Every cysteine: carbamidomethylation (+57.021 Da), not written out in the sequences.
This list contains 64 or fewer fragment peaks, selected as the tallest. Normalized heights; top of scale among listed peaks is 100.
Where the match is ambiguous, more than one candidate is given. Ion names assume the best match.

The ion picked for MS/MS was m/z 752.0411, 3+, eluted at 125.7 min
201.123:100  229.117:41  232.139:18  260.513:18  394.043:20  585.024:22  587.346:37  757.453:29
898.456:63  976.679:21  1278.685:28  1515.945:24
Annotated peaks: y2 at 232.139, y5 at 587.346, y7 at 757.453, y16²⁺ at 898.456, b2 at 229.117, a2 at 201.123
Rank 1: DLETPPHWAAYDTGLELLGR [high]
Modified residues: none; Theoretical neutral mass: 2253.1066 Da; Intensity explained: 68%; Bonds covered: 5 of 19; Source protein: Prolyl 3-hydroxylase 3 (P3H3, Q8IVL6); Order not fixed by the main ion series: D1-L2, E3-T4, P5-T13, G14-L15, E16-L18, G19-R20

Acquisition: Species: Homo sapiens. Enzymatic digestion was performed using trypsin. The instrument in this experiment was Orbitrap Fusion Lumos.